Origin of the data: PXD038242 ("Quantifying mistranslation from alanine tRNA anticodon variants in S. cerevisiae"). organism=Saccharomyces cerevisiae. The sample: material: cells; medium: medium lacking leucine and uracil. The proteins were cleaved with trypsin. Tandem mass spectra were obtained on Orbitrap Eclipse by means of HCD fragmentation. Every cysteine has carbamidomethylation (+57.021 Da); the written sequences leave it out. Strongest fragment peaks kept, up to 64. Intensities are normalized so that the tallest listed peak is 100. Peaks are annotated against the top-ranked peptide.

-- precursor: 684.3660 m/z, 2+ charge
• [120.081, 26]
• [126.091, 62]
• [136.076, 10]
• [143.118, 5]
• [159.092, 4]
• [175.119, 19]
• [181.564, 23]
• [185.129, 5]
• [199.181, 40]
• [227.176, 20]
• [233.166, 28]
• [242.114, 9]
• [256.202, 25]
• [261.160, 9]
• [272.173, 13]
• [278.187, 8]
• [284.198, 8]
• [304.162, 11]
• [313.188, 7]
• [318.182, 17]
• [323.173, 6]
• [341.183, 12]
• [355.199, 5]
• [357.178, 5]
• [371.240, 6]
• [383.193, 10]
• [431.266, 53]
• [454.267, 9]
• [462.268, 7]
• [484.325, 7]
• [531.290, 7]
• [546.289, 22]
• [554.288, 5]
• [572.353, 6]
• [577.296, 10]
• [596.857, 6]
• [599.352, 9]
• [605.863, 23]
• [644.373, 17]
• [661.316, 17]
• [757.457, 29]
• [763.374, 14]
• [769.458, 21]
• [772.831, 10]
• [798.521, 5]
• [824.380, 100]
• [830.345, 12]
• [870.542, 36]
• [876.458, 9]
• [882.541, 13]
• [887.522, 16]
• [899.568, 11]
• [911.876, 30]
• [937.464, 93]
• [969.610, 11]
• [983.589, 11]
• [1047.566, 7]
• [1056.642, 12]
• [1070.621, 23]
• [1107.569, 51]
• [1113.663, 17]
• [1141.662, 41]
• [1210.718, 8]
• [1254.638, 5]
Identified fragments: 175.119 [y1+ +R], 304.162 [y2+ +E], 546.289 [y4+ +LE], 661.316 [y5+ +D], 824.380 [y6+ +Y], 937.464 [y7+ +I], 1107.569 [y8+ +K(+42.01)], 554.288 [y8++], 1254.638 [y9+ +F], 261.160 [b2+ +LF], 431.266 [b3+ +K(+42.01)], 233.166 [a2+], 120.081 [imm. F], 126.091 [imm. K(ac)-NH3], 136.076 [imm. Y], 143.118 [imm. K(ac)]
Rank 1: LFK(+42.01)IYDLEER, 0.99
Chemical formula: C64H98N14O19 | Calculated monoisotopic mass: 1366.7133 Da | Bonds covered: 8 of 9 | Organism: Saccharomyces cerevisiae | Order taken from the database: L7-E8